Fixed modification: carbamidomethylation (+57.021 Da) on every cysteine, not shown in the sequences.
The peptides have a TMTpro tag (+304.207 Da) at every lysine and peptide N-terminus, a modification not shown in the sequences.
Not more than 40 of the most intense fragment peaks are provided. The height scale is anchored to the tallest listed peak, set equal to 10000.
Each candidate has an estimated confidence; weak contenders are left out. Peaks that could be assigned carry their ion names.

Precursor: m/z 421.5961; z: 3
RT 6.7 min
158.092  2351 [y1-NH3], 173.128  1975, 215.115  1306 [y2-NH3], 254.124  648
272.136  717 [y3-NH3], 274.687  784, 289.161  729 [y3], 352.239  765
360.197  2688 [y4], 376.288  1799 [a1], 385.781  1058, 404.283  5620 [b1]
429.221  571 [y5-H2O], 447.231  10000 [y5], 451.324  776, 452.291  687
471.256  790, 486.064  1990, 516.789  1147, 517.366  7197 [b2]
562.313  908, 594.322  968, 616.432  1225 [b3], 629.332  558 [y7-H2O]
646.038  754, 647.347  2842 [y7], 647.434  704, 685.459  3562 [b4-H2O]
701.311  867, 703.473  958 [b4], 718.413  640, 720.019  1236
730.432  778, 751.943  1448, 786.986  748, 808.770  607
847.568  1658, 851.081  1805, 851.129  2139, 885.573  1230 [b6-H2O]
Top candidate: VLVSLSAGGR, 99%
Monoisotopic mass: 1261.7679 Da; Backbone bonds with an ion: 7 of 9; Residues the ladder does not order: G8-R10

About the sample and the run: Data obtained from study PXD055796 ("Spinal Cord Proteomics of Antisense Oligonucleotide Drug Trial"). The specimen is from Homo sapiens. Recorded for this sample: run type: fraction series; material: spinal cord tissue; extract: high-pH reversed-phase peptide fraction; fraction: 24. Digestion of the proteins employed trypsin. Spectra were acquired by HCD fragmentation; the instrument was Orbitrap Astral.